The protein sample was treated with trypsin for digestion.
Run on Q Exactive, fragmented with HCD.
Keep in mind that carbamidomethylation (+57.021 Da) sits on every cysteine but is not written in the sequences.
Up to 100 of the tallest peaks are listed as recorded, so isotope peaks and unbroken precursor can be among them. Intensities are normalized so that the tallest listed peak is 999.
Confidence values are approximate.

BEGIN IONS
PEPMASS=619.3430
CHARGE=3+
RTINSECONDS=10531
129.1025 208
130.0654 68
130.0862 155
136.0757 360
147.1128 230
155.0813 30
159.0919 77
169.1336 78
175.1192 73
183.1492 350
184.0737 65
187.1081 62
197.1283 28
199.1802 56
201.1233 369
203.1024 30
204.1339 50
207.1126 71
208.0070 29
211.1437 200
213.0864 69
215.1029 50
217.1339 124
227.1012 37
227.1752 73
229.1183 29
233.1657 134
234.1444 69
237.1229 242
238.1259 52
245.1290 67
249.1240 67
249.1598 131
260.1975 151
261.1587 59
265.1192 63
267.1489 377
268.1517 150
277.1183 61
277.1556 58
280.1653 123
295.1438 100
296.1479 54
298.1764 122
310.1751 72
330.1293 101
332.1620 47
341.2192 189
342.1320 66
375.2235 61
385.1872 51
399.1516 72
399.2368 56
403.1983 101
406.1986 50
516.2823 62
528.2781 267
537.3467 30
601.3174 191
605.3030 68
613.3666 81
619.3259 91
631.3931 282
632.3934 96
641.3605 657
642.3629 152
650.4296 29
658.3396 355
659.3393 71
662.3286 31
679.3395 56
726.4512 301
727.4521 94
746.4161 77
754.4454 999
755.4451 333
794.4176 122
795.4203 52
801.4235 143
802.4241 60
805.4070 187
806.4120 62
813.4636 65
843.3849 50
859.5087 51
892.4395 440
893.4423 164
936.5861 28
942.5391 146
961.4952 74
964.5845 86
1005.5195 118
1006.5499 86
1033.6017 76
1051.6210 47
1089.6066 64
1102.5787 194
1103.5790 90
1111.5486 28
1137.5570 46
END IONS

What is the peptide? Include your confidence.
{"RLEELLPLSFGPEDLK": "firm, 99%"}

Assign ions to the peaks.
147.1128 [y1], 260.1975 [y2], 375.2235 [y3], 601.3174 [y5], 658.3396 [y6], 805.4070 [y7], 892.4395 [y8], 1005.5195 [y9], 1102.5787 [y10], 399.2368 [b3], 528.2781 [b4], 641.3605 [b5], 754.4454 [b6], 964.5845 [b8], 1051.6210 [b9], 129.1025 [y1-H2O], 130.0862 [y1-NH3], 1033.6017 [b9-H2O], 613.3666 [a5], 726.4512 [a6], 936.5861 [a8], 280.1653 [int PLS-H2O], 298.1764 [int PLS], 342.1320 [int PED], 399.1516 [int GPED], 642.3629 [b5 iso1], 659.3393 [y6 iso1], 727.4521 [a6 iso1], 755.4451 [b6 iso1], 806.4120 [y7 iso1], 893.4423 [y8 iso1], 1103.5790 [y10 iso1]

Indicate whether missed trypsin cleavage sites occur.
No cut occurred after R1, so the count is 1.

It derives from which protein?
Cytidine deaminase (CDA, A0A674H8N6), residues 135 to 150.

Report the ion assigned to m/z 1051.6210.
You are looking at b9 at m/z 1051.6210, which corresponds to the first 9 residues (RLEELLPLS), charge 1+.